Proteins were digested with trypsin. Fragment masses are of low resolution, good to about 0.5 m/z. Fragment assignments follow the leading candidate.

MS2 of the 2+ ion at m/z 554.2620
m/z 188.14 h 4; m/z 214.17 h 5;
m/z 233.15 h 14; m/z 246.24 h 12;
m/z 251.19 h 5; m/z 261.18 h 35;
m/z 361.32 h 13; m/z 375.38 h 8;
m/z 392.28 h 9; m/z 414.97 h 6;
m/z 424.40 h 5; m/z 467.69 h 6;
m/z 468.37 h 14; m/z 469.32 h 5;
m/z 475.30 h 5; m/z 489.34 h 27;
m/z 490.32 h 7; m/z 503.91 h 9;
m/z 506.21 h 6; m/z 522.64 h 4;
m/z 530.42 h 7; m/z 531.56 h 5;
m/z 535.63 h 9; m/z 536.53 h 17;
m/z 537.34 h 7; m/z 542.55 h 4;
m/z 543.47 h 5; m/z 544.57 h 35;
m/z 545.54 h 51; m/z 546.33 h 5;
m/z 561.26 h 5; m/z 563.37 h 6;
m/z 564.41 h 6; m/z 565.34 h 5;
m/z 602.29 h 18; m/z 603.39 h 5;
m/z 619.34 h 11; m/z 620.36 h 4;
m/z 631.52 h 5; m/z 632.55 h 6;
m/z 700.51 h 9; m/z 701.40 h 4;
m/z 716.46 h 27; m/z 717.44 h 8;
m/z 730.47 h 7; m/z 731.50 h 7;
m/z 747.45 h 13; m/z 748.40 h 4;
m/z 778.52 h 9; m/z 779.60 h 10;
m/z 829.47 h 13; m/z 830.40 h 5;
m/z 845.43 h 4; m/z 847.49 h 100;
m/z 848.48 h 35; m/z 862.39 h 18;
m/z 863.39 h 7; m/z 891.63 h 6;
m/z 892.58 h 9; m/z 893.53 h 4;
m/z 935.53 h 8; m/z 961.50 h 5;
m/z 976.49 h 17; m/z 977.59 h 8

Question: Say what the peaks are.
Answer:
y2 +VK	246.24
y3 +D	361.32
y4 +Q	489.34
y6 +NI	716.46
y7 +M	847.49
y7++	424.40
y8 +E	976.49
b2 +ME	261.18
b3 +M	392.28
b4 +N	506.21
b5 +I	619.34
b6 +Q	747.45
b7 +D	862.39
b8 +V	961.50
y7-H2O	829.47
b7-NH3	845.43
a2	233.15
b5-NH3 or y5	602.29
parent-H2O++	545.54
y4 M+1	490.32
b5 M+1	620.36
y6 M+1	717.44
b6 M+1	748.40
y7 M+1	848.48
b7 M+1	863.39
y8 M+1	977.59

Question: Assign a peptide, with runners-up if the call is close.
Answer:
#1 MEMNIQDVK, probability 99%

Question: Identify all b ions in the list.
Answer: b2, b3, b4, b5, b6, b7 and b8.

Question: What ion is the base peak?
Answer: m/z 847.49 represents y7, namely the last 7 residues (MNIQDVK), charge 1+.